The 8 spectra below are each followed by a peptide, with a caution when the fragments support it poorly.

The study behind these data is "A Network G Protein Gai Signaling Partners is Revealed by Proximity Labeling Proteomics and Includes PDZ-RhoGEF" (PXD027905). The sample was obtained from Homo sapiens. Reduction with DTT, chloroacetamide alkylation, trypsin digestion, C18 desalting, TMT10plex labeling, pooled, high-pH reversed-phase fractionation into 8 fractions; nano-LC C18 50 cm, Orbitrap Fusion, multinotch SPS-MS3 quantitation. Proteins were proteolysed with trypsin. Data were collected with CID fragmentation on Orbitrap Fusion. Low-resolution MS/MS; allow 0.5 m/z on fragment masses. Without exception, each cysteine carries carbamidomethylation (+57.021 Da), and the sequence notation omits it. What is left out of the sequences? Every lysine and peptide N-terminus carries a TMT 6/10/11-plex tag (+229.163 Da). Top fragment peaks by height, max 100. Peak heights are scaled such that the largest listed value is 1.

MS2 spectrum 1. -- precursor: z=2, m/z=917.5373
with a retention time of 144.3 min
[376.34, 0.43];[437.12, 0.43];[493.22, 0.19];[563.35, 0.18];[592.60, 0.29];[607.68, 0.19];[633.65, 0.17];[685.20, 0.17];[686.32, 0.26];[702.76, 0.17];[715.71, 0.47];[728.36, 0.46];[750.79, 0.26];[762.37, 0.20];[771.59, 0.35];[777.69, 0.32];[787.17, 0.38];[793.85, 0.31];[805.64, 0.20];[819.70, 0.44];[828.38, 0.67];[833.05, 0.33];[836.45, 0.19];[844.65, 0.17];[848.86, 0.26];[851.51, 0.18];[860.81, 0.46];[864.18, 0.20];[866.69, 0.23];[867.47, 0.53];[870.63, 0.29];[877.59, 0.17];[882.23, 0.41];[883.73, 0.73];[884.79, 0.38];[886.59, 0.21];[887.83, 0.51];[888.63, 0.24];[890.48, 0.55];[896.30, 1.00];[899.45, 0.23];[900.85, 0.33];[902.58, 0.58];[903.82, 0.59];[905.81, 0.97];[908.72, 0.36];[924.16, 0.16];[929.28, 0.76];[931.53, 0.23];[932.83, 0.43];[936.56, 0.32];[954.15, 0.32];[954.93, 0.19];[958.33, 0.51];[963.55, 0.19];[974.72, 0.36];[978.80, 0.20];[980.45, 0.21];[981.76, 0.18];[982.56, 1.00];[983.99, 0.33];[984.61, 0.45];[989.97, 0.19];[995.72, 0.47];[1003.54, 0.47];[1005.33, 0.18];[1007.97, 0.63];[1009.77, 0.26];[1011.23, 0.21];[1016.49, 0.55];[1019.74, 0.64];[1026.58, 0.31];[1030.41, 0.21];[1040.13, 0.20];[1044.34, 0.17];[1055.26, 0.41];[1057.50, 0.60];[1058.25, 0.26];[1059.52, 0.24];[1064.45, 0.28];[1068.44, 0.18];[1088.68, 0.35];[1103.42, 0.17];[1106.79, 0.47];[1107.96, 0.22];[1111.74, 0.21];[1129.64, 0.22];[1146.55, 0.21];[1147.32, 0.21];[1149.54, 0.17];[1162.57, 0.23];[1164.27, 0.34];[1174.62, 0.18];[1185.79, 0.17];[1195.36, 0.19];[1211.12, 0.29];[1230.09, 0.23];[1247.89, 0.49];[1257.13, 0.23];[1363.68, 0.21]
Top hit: QSLGISISGGIESK (35%) or another sequence or form (65%)
Annotated peaks: y1 (376.34) | y3 (592.60) | y6 (819.70) | parent-H2O 2+ (908.72) | y8 (1019.74) | y9 (1106.79) | y9 isotope (1107.96) | b10-H2O (1111.74) | b10 (1129.64)

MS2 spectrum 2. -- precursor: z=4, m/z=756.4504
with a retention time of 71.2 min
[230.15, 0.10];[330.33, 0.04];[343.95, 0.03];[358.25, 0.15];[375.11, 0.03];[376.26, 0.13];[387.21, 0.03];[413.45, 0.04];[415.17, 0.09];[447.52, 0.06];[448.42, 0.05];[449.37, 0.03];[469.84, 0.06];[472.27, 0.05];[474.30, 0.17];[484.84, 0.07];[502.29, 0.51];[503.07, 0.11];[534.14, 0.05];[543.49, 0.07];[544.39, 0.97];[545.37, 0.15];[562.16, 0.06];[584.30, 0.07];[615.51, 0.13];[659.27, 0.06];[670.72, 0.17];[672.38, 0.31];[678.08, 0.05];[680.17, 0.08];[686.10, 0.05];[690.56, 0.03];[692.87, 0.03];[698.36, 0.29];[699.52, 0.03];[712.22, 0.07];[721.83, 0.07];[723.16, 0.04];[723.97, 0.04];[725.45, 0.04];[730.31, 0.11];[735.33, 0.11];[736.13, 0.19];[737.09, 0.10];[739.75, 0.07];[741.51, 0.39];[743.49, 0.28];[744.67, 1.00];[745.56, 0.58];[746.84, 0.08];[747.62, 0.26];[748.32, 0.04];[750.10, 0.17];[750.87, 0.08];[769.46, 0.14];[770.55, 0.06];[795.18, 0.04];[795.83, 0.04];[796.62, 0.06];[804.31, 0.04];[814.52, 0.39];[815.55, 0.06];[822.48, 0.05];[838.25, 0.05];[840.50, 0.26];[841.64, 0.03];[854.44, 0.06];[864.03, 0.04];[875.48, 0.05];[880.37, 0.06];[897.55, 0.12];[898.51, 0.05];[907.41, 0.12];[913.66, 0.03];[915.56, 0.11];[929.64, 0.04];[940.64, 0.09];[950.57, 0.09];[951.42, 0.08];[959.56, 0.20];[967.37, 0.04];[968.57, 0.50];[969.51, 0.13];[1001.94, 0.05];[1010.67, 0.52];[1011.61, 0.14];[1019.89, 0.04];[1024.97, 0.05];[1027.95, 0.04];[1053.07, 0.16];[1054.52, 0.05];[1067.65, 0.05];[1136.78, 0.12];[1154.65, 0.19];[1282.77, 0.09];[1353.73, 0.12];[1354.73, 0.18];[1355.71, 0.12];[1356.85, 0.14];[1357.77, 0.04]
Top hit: unknown

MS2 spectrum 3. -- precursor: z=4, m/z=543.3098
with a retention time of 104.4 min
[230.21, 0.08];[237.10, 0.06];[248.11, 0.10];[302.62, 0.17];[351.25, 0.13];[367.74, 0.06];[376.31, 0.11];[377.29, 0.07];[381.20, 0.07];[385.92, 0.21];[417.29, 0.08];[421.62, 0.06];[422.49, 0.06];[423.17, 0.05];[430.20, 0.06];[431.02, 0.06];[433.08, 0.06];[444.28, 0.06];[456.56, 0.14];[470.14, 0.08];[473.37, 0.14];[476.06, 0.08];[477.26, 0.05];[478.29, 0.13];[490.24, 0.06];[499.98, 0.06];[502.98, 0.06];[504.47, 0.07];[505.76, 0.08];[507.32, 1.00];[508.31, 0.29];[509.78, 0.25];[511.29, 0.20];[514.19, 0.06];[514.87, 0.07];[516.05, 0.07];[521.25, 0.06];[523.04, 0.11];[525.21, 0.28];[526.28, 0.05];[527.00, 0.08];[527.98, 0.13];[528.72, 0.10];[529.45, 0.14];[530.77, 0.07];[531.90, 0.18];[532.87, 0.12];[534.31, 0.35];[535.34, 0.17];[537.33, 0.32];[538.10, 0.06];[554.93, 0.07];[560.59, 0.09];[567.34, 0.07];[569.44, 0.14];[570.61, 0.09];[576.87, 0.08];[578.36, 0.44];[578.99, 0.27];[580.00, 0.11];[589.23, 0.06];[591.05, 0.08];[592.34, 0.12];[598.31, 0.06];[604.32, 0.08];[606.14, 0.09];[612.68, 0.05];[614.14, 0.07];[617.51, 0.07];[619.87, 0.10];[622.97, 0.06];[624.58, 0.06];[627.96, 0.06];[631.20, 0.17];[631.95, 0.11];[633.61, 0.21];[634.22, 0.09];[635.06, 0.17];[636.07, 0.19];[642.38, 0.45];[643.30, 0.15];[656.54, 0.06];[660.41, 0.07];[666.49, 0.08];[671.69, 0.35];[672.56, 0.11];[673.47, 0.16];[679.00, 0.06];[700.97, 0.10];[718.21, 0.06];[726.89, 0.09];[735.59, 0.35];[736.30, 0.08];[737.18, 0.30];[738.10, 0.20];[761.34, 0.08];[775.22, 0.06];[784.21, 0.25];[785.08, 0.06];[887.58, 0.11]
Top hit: no reliable match

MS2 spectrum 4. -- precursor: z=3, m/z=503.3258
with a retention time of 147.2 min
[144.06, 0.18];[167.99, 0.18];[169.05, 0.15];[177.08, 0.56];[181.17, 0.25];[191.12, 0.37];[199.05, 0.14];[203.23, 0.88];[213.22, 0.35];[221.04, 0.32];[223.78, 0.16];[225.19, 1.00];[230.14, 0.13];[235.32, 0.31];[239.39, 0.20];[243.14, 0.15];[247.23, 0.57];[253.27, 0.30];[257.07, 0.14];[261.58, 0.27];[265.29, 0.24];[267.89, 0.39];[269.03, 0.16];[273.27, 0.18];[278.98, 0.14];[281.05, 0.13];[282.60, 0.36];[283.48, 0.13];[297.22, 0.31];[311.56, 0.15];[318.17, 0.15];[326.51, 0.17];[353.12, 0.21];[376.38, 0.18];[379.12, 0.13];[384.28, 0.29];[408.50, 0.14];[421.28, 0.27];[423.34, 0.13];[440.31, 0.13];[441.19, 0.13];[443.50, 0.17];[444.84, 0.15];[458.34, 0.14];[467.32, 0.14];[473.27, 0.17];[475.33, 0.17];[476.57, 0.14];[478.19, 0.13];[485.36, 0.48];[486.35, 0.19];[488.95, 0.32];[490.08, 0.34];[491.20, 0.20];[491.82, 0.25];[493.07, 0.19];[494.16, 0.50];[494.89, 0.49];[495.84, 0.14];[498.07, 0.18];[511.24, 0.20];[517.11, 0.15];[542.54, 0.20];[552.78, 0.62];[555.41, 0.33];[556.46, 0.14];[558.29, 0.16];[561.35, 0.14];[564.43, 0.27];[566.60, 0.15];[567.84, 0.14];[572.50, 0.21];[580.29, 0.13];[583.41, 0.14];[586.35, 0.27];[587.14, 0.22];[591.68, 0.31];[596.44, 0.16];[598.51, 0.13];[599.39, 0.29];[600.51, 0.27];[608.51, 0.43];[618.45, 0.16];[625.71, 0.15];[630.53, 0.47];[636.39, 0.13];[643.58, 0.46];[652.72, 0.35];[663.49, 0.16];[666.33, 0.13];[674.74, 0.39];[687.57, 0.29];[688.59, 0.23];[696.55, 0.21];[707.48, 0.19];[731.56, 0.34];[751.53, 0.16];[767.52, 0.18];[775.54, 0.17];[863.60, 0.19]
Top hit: unassigned

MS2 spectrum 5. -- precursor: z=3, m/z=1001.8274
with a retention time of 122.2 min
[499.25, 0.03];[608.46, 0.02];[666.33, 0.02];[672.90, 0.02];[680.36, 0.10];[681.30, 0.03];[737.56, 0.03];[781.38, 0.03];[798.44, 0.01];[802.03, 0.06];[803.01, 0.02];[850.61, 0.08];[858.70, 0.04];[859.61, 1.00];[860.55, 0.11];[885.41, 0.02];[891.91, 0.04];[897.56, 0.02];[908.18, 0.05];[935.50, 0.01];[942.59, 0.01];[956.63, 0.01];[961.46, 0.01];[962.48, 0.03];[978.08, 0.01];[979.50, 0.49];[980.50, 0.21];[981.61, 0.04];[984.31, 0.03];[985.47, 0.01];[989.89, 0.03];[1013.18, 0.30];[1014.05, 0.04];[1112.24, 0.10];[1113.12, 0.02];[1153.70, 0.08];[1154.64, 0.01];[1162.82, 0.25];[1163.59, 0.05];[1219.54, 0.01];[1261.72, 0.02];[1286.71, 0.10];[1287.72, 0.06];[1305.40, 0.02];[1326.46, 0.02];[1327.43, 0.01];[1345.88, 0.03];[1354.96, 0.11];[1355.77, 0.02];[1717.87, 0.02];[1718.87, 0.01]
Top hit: none found

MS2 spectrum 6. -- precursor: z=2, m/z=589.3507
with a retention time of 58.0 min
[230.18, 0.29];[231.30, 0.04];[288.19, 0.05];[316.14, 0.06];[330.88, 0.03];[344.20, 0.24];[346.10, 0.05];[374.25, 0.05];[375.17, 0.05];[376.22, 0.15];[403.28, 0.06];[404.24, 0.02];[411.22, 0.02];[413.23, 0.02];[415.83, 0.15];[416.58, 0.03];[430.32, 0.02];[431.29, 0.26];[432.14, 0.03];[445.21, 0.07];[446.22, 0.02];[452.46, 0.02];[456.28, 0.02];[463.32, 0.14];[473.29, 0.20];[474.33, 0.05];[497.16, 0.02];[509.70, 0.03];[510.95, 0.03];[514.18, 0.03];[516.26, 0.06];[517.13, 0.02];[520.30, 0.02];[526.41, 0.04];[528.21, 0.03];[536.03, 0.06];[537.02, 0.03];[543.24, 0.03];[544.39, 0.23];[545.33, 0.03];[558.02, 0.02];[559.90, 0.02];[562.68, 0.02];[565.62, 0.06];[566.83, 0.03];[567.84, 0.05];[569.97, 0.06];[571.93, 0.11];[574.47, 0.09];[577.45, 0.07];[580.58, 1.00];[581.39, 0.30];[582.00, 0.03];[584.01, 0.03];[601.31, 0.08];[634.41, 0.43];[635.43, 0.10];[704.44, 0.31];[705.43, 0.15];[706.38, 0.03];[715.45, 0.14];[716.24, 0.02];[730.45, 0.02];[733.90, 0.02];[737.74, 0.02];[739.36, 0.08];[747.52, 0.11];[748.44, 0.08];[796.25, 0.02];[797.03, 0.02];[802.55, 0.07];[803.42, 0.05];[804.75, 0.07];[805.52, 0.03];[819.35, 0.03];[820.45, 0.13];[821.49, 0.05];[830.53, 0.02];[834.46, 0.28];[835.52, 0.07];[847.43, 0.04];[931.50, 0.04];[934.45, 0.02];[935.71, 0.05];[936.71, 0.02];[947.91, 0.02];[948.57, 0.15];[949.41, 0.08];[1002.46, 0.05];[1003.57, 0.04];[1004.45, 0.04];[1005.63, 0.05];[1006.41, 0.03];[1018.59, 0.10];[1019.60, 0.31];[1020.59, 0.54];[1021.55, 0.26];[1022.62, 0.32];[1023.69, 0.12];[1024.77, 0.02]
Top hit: NSLGNSK (85%) or another sequence or form (15%)
Annotated peaks: b1 (344.20) | y1 (376.22) | a2 (403.28) | b2-H2O (413.23) | b2 (431.29) | b2 isotope (432.14) | y2 (463.32) | b3-H2O (526.41) | b3 (544.39) | b3 isotope (545.33) | y3 (577.45) | parent-H2O 2+ (580.58) | b4 (601.31) | y4 (634.41) | y4 isotope (635.43) | b5 (715.45) | y5 (747.52) | b6 (802.55) | b6 isotope (803.42) | y6 (834.46) | y6 isotope (835.52)

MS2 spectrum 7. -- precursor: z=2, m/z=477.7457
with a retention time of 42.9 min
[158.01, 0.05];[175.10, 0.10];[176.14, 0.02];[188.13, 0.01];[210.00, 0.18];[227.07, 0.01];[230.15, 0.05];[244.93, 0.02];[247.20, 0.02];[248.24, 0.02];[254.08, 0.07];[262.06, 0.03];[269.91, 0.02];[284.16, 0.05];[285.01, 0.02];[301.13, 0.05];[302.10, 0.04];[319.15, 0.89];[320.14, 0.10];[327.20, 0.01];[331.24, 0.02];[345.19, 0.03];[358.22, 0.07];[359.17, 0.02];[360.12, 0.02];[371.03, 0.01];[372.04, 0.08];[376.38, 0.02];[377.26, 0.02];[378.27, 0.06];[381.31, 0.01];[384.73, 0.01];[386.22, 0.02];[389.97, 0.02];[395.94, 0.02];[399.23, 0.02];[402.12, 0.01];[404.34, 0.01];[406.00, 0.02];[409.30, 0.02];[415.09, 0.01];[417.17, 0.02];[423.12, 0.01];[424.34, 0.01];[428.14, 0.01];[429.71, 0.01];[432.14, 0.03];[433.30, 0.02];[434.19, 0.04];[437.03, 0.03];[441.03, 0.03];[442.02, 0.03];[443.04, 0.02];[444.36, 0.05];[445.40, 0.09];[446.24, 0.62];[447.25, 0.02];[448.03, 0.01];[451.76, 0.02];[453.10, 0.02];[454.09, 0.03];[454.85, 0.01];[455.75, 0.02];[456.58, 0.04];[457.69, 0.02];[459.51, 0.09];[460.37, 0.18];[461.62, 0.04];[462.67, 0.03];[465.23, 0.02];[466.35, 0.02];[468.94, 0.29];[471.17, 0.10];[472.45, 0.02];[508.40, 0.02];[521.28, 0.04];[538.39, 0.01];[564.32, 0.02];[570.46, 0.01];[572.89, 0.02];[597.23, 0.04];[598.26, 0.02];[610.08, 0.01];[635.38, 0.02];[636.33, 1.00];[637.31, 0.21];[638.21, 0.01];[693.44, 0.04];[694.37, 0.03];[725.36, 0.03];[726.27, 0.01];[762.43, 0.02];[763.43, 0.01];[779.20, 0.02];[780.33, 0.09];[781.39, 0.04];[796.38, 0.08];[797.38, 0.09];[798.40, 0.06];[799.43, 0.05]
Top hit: YDGAGSR (40%) or another sequence or form (60%)
Annotated peaks: y1 (175.10) | y2 (262.06) | y3-H2O (301.13) | y3 (319.15) | y4-H2O (372.04) | parent-H2O 2+ (468.94) | b4 (636.33) | b4 isotope (637.31) | b5 (693.44) | b6-H2O (762.43) | b6-H2O isotope (763.43) | b6 (780.33) | b6 isotope (781.39)

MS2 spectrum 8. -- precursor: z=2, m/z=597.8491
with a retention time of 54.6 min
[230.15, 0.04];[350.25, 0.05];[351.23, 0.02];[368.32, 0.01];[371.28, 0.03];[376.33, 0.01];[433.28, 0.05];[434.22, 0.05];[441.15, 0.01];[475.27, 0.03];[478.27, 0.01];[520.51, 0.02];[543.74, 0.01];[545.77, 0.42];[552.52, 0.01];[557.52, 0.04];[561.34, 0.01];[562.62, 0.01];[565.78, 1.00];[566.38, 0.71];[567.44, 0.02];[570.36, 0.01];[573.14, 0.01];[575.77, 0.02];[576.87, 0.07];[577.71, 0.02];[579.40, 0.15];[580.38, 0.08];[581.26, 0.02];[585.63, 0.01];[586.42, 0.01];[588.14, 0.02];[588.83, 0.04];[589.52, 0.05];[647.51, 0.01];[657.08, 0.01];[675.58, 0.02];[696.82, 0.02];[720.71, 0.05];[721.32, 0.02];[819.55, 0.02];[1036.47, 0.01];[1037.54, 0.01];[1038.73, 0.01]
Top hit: no peptide assigned